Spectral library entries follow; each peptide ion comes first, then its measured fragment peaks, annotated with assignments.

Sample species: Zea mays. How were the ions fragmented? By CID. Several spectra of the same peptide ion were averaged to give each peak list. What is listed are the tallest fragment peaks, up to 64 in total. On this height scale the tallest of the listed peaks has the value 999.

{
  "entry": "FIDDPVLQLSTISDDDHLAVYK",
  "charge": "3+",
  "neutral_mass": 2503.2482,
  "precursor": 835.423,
  "mass_to_charge": [214.115, 233.160, 237.121, 261.156, 376.175, 377.181, 474.185, 491.206, 492.216, 581.765, 582.275, 593.359, 598.312, 606.810, 668.313, 672.010, 672.346, 687.315, 699.345, 715.571, 723.103, 733.039, 749.039, 752.391, 754.281, 756.390, 776.706, 782.395, 786.351, 787.050, 788.881, 800.399, 801.423, 804.903, 827.395, 829.736, 830.432, 844.396, 845.904, 852.845, 853.425, 875.356, 908.834, 909.456, 922.425, 928.463, 935.447, 958.983, 959.493, 969.725, 990.762, 1007.515, 1024.757, 1064.554, 1065.025, 1075.561, 1091.209, 1098.524, 1122.543, 1122.595, 1123.141, 1162.528, 1179.584, 1376.675],
  "int": [84, 368, 68, 298, 192, 209, 86, 615, 173, 150, 88, 122, 75, 103, 79, 125, 241, 111, 69, 67, 97, 88, 124, 68, 83, 66, 72, 111, 76, 125, 285, 176, 93, 72, 77, 139, 137, 82, 110, 72, 237, 73, 73, 304, 67, 132, 78, 113, 245, 100, 75, 974, 66, 88, 379, 65, 72, 75, 999, 79, 71, 206, 163, 83],
  "label": ["", "a2", "", "b2", "b3", "", "", "b4", "b4 iso1", "y10 2+", "y10 2+ iso1", "y5", "", "", "", "", "", "b6", "", "", "", "", "", "", "", "", "", "b7-H2O", "", "", "y14 2+", "b7", "", "", "", "precursor-NH3 3+", "", "y15-NH3 2+", "", "", "", "", "", "y16 2+", "", "b8", "", "y17 2+", "y17 2+ iso1", "", "", "y18 2+", "", "", "y19 2+", "", "", "", "y20 2+", "", "", "y10", "b21 2+", "y12"]
}
Certainty: almost certain, 99%

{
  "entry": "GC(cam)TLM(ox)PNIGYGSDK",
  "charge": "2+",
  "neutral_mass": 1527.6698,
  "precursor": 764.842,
  "mass_to_charge": [319.102, 406.187, 414.177, 432.183, 436.217, 470.197, 515.220, 549.249, 551.219, 561.206, 569.250, 579.216, 626.269, 656.307, 710.318, 732.831, 739.356, 747.319, 755.823, 756.331, 766.847, 903.396, 933.443, 950.443, 960.418, 1097.478, 1123.479, 1210.559, 1311.617],
  "int": [62, 65, 113, 97, 37, 67, 59, 83, 81, 169, 81, 282, 227, 97, 89, 119, 90, 36, 59, 94, 98, 80, 63, 999, 33, 270, 48, 91, 41],
  "label": ["b3", "y4", "b4-H2O", "b4", "", "", "b5-CH4SO", "y10 2+", "a5", "b5-H2O", "y5", "b5", "y6", "y12 2+", "", "precursor-CH4SO 2+", "y7", "", "precursor-H2O 2+", "precursor-NH3 2+", "", "b8", "", "y9", "b9", "y10", "b10", "y11", "y12"]
}
Certainty: almost certain, 99%

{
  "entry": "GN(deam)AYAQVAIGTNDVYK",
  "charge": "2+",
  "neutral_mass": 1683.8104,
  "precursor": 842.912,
  "mass_to_charge": [379.154, 407.149, 450.190, 460.176, 478.186, 588.230, 589.218, 606.243, 638.305, 646.349, 677.317, 687.299, 688.290, 705.310, 739.353, 758.341, 759.328, 776.346, 796.371, 833.897, 834.392, 844.919, 871.419, 889.428, 909.454, 946.451, 980.490, 1079.560, 1207.615, 1278.652],
  "int": [168, 139, 130, 90, 236, 84, 122, 285, 121, 72, 127, 142, 119, 502, 137, 67, 92, 360, 999, 103, 130, 293, 75, 282, 497, 63, 903, 363, 224, 151],
  "label": ["a4", "b4", "a5", "b5-H2O", "b5", "b6-H2O", "b6-NH3", "b6", "y5", "", "a7", "b7-H2O", "b7-NH3", "b7", "y6", "b8-H2O", "", "b8", "y7", "precursor-H2O 2+", "precursor-NH3 2+", "", "b9-H2O", "b9", "y8", "b10", "y9", "y10", "y11", "y12"]
}
Certainty: almost certain, 99%

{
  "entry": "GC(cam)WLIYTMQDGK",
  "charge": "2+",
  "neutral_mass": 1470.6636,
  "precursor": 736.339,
  "mass_to_charge": [203.115, 268.122, 272.172, 290.100, 300.166, 397.121, 404.133, 426.201, 447.214, 455.182, 472.210, 483.173, 489.226, 490.227, 491.220, 514.204, 515.213, 517.214, 548.266, 550.263, 578.250, 609.277, 618.346, 627.291, 627.801, 629.846, 631.297, 639.233, 645.309, 655.317, 661.335, 677.237, 679.294, 682.344, 687.295, 717.376, 726.360, 727.347, 727.840, 729.372, 731.368, 732.340, 746.361, 768.380, 776.328, 830.468, 831.454, 842.361, 852.373, 874.488, 883.481, 895.420, 911.514, 912.516, 955.443, 1001.482, 1011.521, 1030.576, 1068.538, 1069.515, 1072.573, 1116.508, 1215.568, 1254.614],
  "int": [86, 79, 76, 75, 105, 68, 412, 107, 220, 115, 166, 71, 151, 407, 115, 107, 89, 557, 68, 91, 168, 72, 119, 166, 138, 88, 69, 82, 121, 92, 73, 72, 642, 71, 82, 269, 101, 100, 102, 91, 130, 131, 84, 73, 112, 291, 113, 999, 73, 108, 74, 76, 107, 136, 746, 382, 75, 195, 238, 209, 89, 236, 101, 130],
  "label": ["", "", "int. WL-CO", "", "int. WL", "", "b3", "", "y4", "", "", "", "a4", "", "", "", "", "b4", "", "", "y5", "", "", "", "y10 2+", "", "", "", "", "", "", "", "y6", "", "", "", "", "", "", "", "", "", "", "", "", "", "", "y7", "", "", "", "", "", "", "y8", "", "", "", "y9", "", "", "", "", "y10"]
}
Certainty: almost certain, 99%